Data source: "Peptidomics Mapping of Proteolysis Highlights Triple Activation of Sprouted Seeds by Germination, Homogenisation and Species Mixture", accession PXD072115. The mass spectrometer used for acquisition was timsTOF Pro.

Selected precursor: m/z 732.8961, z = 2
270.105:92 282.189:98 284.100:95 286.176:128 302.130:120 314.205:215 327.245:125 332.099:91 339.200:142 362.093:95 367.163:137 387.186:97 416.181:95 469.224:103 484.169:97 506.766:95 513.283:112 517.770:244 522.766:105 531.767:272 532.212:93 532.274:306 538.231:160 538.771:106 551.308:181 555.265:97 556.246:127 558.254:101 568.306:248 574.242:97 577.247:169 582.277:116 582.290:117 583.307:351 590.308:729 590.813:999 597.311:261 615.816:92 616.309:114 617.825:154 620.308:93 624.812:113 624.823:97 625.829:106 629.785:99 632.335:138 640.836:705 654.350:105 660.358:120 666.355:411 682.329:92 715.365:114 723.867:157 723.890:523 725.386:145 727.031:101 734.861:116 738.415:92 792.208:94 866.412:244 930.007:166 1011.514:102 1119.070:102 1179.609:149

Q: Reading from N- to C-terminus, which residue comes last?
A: Valine [V].

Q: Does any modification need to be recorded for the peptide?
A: No modifications to list.

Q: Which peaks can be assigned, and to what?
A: 590.813 y(11)(2+) isotope, 590.308 y(11)(2+), 640.836 y(12)(2+), 723.890 precursor-H2O(2+), 583.307 y(6), 597.311 internal PANWK, 568.306 b(6), 314.205 y(3), 1179.609 y(11), 286.176 b(3), 616.309 b(12)-NH3(2+), 1011.514 y(9), 624.823 b(12)(2+), 615.816 b(12)-H2O(2+), 270.105 internal PGD

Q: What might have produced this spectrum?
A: IATPANWKPGDPVV
Est. probability: 99%

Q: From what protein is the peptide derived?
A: Peroxiredoxin (LOC101507526, A0A1S2YGY5, Cicer arietinum), residues 170 to 183.